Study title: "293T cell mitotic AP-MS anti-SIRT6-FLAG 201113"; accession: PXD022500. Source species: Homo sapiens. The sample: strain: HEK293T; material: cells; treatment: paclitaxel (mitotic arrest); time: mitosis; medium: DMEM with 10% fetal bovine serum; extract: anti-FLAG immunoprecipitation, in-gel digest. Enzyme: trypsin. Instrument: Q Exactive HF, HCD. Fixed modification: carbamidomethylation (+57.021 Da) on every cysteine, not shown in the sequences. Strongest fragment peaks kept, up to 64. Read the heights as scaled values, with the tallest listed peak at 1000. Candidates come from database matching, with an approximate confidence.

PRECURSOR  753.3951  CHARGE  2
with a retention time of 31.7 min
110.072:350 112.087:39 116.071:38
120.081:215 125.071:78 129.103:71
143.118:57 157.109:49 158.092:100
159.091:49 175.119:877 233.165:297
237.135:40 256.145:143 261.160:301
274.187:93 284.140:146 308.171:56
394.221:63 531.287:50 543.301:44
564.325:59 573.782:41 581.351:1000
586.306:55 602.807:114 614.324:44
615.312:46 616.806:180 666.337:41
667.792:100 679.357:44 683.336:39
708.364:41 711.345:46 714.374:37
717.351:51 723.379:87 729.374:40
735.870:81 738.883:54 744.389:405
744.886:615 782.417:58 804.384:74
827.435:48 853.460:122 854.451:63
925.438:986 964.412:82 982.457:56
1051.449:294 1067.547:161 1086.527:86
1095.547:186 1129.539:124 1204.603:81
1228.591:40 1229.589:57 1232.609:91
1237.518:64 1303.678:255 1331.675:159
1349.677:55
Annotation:
| m/z | ion |
|---|---|
| 175.119 | y1 |
| 274.187 | y2 |
| 581.351 | y5 |
| 573.782 | y10(2+) |
| 261.160 | b2 |
| 925.438 | b8 |
| 982.457 | b9 |
| 1095.547 | b10 |
| 1232.609 | b11 |
| 616.806 | b11(2+) |
| 1331.675 | b12 |
| 666.337 | b12(2+) |
| 157.109 | y1-18 |
| 158.092 | y1-17 |
| 394.221 | y3-17 |
| 564.325 | y5-17 |
| 1129.539 | y10-17 |
| 1228.591 | y11-17 |
| 233.165 | a2 |
| 1067.547 | a10 |
| 1204.603 | a11 |
| 1303.678 | a12 |
| 744.389 | precursor-18(2+) |
| 744.886 | precursor-17(2+) |
| 237.135 | internal-HV |
| 308.171 | internal-GLH |
| 110.072 | Imm-H |
| 112.087 | Imm-R-17 |
| 120.081 | Imm-F |
| 1229.589 | y11-17 iso1 |
Suggested sequence: FLVSQNVDGLHVR, carrying a sodium ion in place of a proton (+21.982 Da) at an undetermined site, 90%
Source protein: NAD-dependent protein deacylase sirtuin-6 (SIRT6, Q8N6T7)
Position in protein: 109-121
Species: Homo sapiens